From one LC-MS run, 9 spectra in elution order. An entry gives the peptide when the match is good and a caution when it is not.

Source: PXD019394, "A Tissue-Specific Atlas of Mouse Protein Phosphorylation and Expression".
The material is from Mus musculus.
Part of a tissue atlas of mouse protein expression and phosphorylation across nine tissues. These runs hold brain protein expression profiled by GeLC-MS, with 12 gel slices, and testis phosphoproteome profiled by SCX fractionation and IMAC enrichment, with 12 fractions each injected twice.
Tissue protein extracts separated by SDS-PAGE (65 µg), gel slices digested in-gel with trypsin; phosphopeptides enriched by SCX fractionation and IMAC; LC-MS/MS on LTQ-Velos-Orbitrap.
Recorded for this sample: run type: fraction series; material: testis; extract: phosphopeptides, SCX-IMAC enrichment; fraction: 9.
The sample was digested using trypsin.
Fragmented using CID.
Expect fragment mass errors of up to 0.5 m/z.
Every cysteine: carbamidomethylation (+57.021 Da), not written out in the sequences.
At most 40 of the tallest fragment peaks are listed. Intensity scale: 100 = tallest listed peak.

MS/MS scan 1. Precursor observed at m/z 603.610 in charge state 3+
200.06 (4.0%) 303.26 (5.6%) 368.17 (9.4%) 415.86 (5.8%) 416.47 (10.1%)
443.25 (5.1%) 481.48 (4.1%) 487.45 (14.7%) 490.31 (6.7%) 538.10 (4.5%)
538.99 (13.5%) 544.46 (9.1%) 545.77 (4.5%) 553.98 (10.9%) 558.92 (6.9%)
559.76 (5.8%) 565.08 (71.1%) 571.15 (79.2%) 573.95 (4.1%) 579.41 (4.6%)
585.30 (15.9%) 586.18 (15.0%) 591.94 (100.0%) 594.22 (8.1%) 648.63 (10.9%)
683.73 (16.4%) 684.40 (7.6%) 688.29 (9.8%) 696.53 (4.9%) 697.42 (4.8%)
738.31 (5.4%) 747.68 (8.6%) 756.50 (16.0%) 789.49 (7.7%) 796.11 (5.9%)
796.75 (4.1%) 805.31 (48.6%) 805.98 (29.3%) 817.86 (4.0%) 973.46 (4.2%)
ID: AQDKPES[+79.9663]PSGSTQIQR
ID confidence: almost certain, 98%
Peak assignments:
| m/z | ion |
|---|---|
| 303.26 | y2 |
| 416.47 | y3 |
| 544.46 | y4 |
| 789.49 | y7 |
| 973.46 | y9 |
| 487.45 | y9++ |
| 683.73 | y12++ |
| 805.31 | y14++ |
| 200.06 | b2 |
| 443.25 | b4 |
| 817.86 | b15++ |
| 756.50 | y14-H3PO4++ |
| 738.31 | b7-H3PO4 |
| 490.31 | b10-H3PO4++ |
| 648.63 | b13-H3PO4++ |
| 688.29 | b13-H2O++ |

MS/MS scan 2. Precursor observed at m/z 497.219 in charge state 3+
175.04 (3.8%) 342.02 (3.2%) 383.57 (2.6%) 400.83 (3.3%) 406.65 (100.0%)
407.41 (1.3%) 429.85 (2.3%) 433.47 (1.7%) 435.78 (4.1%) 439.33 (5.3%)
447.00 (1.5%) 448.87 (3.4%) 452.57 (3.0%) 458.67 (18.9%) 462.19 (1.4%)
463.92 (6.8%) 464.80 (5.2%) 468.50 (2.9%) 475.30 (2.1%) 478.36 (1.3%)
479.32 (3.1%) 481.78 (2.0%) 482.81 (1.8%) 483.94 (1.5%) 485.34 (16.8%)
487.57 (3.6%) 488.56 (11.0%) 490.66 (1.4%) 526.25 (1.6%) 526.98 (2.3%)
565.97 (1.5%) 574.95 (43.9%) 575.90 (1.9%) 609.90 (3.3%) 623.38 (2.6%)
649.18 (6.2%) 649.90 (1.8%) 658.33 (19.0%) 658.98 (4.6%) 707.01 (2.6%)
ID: SSS[+79.9663]PSSQREFAAR
ID confidence: more likely than not, 75%
Runners-up: S[+79.9663]SSPSSQREFAAR, less likely, 10%; SS[+79.9663]SPSSQREFAAR, less likely, 10%
These differ only in where the modification sits.
Peak assignments under the best match:
| m/z | ion |
|---|---|
| 574.95 | y10++ |
| 342.02 | b3 |
| 406.65 | y11-H3PO4+++ |
| 658.33 | b12++ or y11++ |

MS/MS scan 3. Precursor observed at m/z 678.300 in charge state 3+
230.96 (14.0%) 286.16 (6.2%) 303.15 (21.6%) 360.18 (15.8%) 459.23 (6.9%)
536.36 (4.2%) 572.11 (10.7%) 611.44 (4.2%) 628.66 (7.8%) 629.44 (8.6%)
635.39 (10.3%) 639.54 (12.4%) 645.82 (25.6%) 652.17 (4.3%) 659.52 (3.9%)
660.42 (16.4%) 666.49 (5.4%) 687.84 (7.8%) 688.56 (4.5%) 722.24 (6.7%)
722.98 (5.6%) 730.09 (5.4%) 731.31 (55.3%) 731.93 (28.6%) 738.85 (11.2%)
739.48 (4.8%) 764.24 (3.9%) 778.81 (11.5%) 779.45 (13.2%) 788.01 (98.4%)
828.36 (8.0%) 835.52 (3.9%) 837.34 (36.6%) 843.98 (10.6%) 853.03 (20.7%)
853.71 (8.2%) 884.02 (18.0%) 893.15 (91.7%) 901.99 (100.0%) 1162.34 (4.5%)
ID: TEEVLSPDGS[+79.9663]PSKS[+79.9663]PSKK
ID confidence: about even, 40%
Runners-up: TEEVLSPDGSPSKS[+79.9663]PS[+79.9663]KK, less likely, 15%; TEEVLSPDGS[+79.9663]PSKSPS[+79.9663]KK, less likely, 15%; TEEVLSPDGSPS[+79.9663]KS[+79.9663]PSKK, less likely, 5%
These differ only in where the modification sits.
Peak assignments under the best match:
| m/z | ion |
|---|---|
| 1162.34 | y10 |
| 639.54 | y11++ |
| 687.84 | y12++ |
| 731.31 | y13++ |
| 837.34 | y15++ |
| 901.99 | y16++ |
| 230.96 | b2 |
| 360.18 | b3 |
| 572.11 | b5 |
| 722.24 | y13-H2O++ |
| 853.03 | y16-H3PO4++ |
| 738.85 | b14-H3PO4++ or y14-H3PO4++ |
| 778.81 | b14-H2O++ or y14-H2O++ |
| 788.01 | y14++ or b14++ |
| 645.82 | prec-H3PO4+++ |

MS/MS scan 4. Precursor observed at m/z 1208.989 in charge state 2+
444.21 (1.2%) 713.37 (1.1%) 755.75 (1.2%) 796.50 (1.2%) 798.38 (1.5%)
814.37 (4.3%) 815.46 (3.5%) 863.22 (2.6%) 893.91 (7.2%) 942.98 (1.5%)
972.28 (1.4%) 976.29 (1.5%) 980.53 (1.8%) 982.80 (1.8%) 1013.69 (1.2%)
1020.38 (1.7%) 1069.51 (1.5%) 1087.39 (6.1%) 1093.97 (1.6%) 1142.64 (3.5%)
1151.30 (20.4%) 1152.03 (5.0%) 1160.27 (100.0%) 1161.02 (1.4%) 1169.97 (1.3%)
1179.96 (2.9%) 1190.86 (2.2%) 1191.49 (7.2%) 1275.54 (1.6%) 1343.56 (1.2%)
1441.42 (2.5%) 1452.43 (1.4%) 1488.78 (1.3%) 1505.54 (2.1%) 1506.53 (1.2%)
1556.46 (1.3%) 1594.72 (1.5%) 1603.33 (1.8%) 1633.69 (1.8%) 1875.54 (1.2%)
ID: NESSDSALGDSES[+79.9663]EDTGPDIRR
ID confidence: about even, 45%
Runners-up: NESSDSALGDS[+79.9663]ESEDTGPDIRR, about even, 40%; NESSDSALGDSESEDT[+79.9663]GPDIRR, less likely, 5%
These differ only in where the modification sits.
Peak assignments under the best match:
| m/z | ion |
|---|---|
| 444.21 | y3 |
| 814.37 | y7 |
| 1441.42 | y12 |
| 1087.39 | y20++ |
| 1152.03 | y21++ |
| 1343.56 | y12-H3PO4 |
| 893.91 | y17-H3PO4++ |
| 1505.54 | b15-H3PO4 |
| 1875.54 | b19-H3PO4 |
| 1160.27 | prec-H3PO4++ |
| 1506.53 | b15-H3PO4 isotope |

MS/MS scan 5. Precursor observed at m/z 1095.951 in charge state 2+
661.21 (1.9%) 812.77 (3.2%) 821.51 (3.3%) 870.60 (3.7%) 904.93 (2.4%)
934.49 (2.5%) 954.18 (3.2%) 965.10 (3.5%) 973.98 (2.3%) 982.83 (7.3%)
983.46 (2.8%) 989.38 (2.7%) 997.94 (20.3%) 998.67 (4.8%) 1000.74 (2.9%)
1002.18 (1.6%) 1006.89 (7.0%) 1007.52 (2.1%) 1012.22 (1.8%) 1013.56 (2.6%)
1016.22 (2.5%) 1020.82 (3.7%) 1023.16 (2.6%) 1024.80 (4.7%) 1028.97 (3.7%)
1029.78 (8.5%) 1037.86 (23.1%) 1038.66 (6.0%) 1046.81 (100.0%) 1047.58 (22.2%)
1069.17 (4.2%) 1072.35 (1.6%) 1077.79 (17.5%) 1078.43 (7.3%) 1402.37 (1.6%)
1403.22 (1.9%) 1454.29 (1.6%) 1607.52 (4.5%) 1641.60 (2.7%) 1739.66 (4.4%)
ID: FHS[+79.9663]PSTTWS[+79.9663]PNKDAAQEK
ID confidence: highly likely, 85%
Peak assignments:
| m/z | ion |
|---|---|
| 1000.74 | y9 |
| 870.60 | y15++ |
| 954.18 | y16++ |
| 1024.80 | b8 |
| 982.83 | y9-H2O |
| 1007.52 | b8-NH3 |
| 1046.81 | prec-H3PO4++ |

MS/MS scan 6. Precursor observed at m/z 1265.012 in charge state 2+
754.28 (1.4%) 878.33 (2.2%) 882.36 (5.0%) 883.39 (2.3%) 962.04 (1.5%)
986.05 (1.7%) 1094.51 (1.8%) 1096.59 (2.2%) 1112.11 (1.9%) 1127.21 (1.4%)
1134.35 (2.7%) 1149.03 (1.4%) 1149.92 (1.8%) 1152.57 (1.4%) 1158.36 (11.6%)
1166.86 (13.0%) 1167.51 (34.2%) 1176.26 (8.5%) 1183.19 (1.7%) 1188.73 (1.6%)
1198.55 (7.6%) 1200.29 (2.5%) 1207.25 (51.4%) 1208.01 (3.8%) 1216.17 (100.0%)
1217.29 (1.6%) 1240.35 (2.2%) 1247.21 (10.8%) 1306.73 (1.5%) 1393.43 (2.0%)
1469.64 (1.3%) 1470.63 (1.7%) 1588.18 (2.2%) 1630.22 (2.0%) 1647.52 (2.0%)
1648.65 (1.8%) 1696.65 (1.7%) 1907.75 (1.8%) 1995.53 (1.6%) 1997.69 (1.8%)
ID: [-17.0265]-QTRS[+79.9663]SGS[+79.9663]ETEQVVDFSDRETK
ID confidence: less likely, 10%
Runners-up: [-17.0265]-QTRSS[+79.9663]GS[+79.9663]ETEQVVDFSDRETK, less likely, 10%; [-17.0265]-QTRS[+79.9663]S[+79.9663]GSETEQVVDFSDRETK, less likely, 10%; [-17.0265]-QT[+79.9663]RSSGS[+79.9663]ETEQVVDFSDRETK, less likely, 5%
These differ only in where the modification sits.
Peak assignments under the best match:
| m/z | ion |
|---|---|
| 882.36 | y7 |
| 1096.59 | y9 |
| 1647.52 | b14 |
| 1200.29 | y20-H2O++ |
| 878.33 | b8-H3PO4 |
| 1696.65 | b15-H3PO4 |
| 1216.17 | prec-H3PO4++ |
| 883.39 | y7 isotope |
| 1648.65 | b14 isotope |

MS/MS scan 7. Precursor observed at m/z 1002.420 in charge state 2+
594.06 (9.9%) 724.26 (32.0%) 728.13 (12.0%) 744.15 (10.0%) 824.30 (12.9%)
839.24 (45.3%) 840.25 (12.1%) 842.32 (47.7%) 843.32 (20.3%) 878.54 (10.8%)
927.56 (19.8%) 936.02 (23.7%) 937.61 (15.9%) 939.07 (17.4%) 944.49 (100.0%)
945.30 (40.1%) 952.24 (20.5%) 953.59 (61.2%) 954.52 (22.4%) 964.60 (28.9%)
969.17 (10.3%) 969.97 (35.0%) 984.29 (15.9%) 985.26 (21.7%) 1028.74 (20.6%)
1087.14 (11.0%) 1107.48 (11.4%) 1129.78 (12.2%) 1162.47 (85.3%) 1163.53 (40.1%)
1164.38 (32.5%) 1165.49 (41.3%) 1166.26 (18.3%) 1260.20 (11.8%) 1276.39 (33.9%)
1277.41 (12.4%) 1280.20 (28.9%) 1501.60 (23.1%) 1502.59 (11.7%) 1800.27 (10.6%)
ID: [-17.0265]-QHSS[+79.9663]PQNPLLDCSLCGK
ID confidence: more likely than not, 80%
Runners-up: [-17.0265]-QHS[+79.9663]SPQNPLLDCSLCGK, less likely, 20%
These differ only in where the modification sits.
Peak assignments under the best match:
| m/z | ion |
|---|---|
| 724.26 | y6 |
| 839.24 | y7 |
| 952.24 | y8 |
| 1162.47 | y10 |
| 1276.39 | y11 |
| 1501.60 | y13 |
| 878.54 | y15++ |
| 728.13 | b6 |
| 842.32 | b7 |
| 939.07 | b8 |
| 1165.49 | b10 |
| 1280.20 | b11 |
| 744.15 | b7-H3PO4 |
| 824.30 | b7-H2O |
| 953.59 | prec-H3PO4++ |
| 840.25 | y7 isotope |
| 843.32 | b7 isotope |
| 1163.53 | y10 isotope |
| 1277.41 | y11 isotope |
| 1502.59 | y13 isotope |

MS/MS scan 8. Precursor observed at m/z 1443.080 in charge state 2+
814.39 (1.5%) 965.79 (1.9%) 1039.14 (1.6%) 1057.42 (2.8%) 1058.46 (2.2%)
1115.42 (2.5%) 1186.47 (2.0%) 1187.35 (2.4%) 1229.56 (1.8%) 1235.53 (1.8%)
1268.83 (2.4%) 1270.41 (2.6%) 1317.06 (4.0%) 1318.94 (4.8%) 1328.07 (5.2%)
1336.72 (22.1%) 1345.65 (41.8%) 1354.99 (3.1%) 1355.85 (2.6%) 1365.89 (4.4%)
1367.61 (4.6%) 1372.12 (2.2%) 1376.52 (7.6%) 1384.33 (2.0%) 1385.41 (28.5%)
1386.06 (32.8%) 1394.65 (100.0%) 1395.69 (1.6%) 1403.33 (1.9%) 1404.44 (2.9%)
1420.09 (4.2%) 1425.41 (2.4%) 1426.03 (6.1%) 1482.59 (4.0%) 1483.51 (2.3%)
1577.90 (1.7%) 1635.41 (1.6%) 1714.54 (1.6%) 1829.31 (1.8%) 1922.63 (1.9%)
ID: none found

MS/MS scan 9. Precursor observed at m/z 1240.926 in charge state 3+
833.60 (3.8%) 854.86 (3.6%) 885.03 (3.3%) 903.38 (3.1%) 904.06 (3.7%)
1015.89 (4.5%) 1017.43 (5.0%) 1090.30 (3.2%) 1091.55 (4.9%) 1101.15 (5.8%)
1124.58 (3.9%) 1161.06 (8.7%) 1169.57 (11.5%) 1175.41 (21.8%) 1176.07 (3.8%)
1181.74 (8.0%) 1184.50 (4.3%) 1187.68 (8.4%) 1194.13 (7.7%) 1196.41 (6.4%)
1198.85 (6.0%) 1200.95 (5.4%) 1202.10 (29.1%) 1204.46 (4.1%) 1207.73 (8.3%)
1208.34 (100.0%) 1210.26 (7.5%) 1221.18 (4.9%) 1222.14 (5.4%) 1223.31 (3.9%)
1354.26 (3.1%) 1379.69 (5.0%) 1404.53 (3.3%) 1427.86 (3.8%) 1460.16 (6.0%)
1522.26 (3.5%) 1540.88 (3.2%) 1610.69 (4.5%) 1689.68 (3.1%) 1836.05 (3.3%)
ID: [-17.0265]-QESFTKEPTS[+79.9663]GPPAPGKLPHISS[+79.9663]HPLLQDLAAAR
ID confidence: less likely, 20%
Runners-up: [-17.0265]-QESFTKEPTS[+79.9663]GPPAPGKLPHIS[+79.9663]SHPLLQDLAAAR, less likely, 15%; [-17.0265]-QESFTKEPT[+79.9663]SGPPAPGKLPHISS[+79.9663]HPLLQDLAAAR, less likely, 10%; [-17.0265]-QESFTKEPT[+79.9663]SGPPAPGKLPHIS[+79.9663]SHPLLQDLAAAR, less likely, 10%
These differ only in where the modification sits.
Peak assignments under the best match:
| m/z | ion |
|---|---|
| 1101.15 | y20++ |
| 1161.06 | y32+++ |
| 1175.41 | b22++ |
| 1187.68 | y11-NH3 |
| 1460.16 | y28-H3PO4++ |
| 1210.26 | b23-H3PO4++ |
| 1689.68 | b32-H3PO4++ |
| 1208.34 | prec-H3PO4+++ |